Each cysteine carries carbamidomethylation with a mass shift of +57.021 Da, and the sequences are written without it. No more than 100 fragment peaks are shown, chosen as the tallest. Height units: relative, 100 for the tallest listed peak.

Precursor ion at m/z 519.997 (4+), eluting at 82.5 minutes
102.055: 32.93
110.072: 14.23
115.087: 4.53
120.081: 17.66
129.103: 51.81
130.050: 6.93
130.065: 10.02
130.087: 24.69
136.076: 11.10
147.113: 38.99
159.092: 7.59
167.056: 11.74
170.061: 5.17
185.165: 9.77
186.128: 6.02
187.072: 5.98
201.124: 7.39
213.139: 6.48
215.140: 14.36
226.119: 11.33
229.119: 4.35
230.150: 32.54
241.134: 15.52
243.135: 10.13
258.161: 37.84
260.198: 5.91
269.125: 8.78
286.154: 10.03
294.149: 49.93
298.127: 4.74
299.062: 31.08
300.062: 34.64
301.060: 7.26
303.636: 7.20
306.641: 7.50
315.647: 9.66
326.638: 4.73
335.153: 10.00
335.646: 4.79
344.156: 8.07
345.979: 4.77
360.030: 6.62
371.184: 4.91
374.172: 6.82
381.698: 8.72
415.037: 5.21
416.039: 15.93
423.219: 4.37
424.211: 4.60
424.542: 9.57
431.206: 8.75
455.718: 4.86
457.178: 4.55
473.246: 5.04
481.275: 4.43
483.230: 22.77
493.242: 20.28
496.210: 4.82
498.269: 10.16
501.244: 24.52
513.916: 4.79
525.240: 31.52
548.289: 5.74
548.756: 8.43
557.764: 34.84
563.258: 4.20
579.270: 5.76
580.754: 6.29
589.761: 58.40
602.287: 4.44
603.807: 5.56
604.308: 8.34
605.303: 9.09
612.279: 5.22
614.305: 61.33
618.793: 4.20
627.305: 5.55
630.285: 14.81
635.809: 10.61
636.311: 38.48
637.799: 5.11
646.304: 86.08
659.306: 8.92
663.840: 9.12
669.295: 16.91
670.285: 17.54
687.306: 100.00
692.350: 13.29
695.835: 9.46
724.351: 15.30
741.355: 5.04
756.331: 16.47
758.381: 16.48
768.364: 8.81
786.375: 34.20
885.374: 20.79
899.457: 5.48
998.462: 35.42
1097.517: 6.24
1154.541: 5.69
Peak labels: a1 (102.055) | Imm-F (120.081) | y1-H2O (129.103) | y1-NH3 (130.087) | Imm-Y (136.076) | y1 (147.113) | EG internal (187.072) | IE-CO internal (215.140) | y2-CH4SO (230.150) | IE internal (243.135) | b2-NH3 (269.125) | b2 (286.154) | y2 (294.149) | b5-H2O 2+ (306.641) | b5 2+ (315.647) | b6-H2O 2+ (335.153) | b6-NH3 2+ (335.646) | b6 2+ (344.156) | y10 3+ (431.206) | a4 (473.246) | y12 3+ (483.230) | y8-CH4SO 2+ (493.242) | y4 (496.210) | b4 (501.244) | y8 2+ (525.240) | y9-CH4SO 2+ (557.764) | y9-H2O 2+ (580.754) | y9 2+ (589.761) | a5 (602.287) | b5-H2O (612.279) | y10-CH4SO 2+ (614.305) | b5 (630.285) | y10 2+ (646.304) | y11-CH4SO 2+ (663.840) | b6-H2O (669.295) | b6-NH3 (670.285) | b6 (687.306) | y12-CH4SO 2+ (692.350) | y11 2+ (695.835) | y12 2+ (724.351) | a7 (758.381) | b7-H2O (768.364) | b7 (786.375) | y7-NH3 (885.374) | b8 (899.457)
ID: ERTNEGVIEFRSYSDM[Oxidation]K, probability 0.99
PTMs: oxidation on M16 | Monoisotopic mass: 2075.9582 Da | Explained intensity: 65% | Protein match: Serine/arginine-rich splicing factor 6 (SRSF6, Q13247) | Protein positions: 144-160 | Precursor neutral mass: 2075.959 Da

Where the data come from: The sample was prepared from Homo sapiens. Experimental condition: method: Q Exactive, LC-MS/MS. Proteins were subjected to digestion with trypsin. Dissociation method: HCD.